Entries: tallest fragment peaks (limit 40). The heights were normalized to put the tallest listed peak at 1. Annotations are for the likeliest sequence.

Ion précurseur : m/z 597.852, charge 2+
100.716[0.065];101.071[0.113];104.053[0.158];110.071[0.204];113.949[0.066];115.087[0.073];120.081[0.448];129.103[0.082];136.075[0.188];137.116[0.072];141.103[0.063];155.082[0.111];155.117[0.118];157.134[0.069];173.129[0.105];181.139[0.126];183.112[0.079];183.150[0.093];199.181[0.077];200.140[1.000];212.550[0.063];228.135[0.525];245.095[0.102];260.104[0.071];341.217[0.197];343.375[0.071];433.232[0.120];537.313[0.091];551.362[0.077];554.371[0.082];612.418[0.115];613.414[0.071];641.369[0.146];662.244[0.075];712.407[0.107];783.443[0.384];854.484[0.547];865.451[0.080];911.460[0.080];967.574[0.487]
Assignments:
  181.14 y1
  712.41 y6
  783.44 y7
  854.48 y8
  967.57 y9
  228.14 b2
  341.22 b3
  641.37 b7
  537.31 b6-NH3
  200.14 a2
  136.08 immonium Y
Shortlist:
#1 NILAAASPYIR(+6.02) (0.99)
Modifications: a heavy SILAC label on R11
Formula: C48[13C]6H89N15O15
Calculated mass: 1193.6864 Da
Bonds covered: 6 of 10
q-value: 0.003
Stretches of unproven order: N1-I2, A6-S7, P8-I10

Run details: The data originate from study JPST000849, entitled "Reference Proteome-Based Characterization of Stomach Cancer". Biological source: Homo sapiens. Experimental condition: strain: SNU-1; material: cells; health: stomach cancer; fraction: fraction 7. Proteolysis was carried out with trypsin. Note that the data were acquired on Q Exactive with HCD fragmentation.